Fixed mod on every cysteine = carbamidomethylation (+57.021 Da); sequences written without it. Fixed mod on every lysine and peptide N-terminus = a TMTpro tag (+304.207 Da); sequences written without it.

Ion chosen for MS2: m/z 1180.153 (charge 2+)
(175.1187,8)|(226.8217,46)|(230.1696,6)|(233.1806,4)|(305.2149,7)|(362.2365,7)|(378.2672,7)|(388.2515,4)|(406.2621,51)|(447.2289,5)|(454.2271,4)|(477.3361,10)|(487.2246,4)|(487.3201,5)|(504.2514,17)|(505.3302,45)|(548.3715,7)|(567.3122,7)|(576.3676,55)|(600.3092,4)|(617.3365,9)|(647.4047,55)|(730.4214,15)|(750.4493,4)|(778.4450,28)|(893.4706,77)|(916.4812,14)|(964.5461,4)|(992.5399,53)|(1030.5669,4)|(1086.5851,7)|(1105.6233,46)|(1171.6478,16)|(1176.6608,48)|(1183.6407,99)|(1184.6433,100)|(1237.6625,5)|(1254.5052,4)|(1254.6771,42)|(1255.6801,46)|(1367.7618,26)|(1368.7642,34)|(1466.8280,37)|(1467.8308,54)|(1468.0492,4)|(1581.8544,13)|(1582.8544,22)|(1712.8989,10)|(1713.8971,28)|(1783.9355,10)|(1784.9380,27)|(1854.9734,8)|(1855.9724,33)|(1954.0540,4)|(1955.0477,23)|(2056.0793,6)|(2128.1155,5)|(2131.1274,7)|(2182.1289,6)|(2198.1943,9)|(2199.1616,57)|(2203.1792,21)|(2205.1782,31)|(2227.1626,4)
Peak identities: {"175.1187": "y1", "447.2289": "y4", "504.2514": "y5", "617.3365": "y6", "730.4214": "y7", "916.4812": "y9", "1086.5851": "y11", "1183.6407": "y12", "1254.6771": "y13", "1367.7618": "y14", "1466.8280": "y15", "1581.8544": "y16", "1712.8989": "y17", "1783.9355": "y18", "1854.9734": "y19", "1954.0540": "y20", "406.2621": "b1", "505.3302": "b2", "576.3676": "b3", "647.4047": "b4", "778.4450": "b5", "893.4706": "b6", "992.5399": "b7", "1105.6233": "b8", "1176.6608": "b9", "487.2246": "y5-NH3", "600.3092": "y6-NH3", "1237.6625": "y13-NH3", "487.3201": "b2-H2O", "378.2672": "a1", "477.3361": "a2", "548.3715": "a3", "750.4493": "a5", "964.5461": "a7", "1171.6478": "prec-NH3++", "454.2271": "internal PGIGE", "567.3122": "internal PGIGEI", "305.2149": "intact tag", "1184.6433": "y12 M+1", "1255.6801": "y13 M+1", "1368.7642": "y14 M+1", "1467.8308": "y15 M+1", "1582.8544": "y16 M+1"}
Proposed sequence: TVAAMDVLAPGIGEIIGGSQR 0.99
PTMs: only the fixed ones | Elemental formula: C96[13C]7H176N26[15N]2O32S | Theoretical neutral mass: 2358.2902 Da | Explained intensity: 77% | Bonds covered: 16 of 20 | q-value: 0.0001 | Measured neutral mass: 2358.291 Da | Residues whose order the peaks leave open: G11-I12, G13-E14, G18-Q20

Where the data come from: The protease used was trypsin. MS used: Orbitrap Fusion Lumos.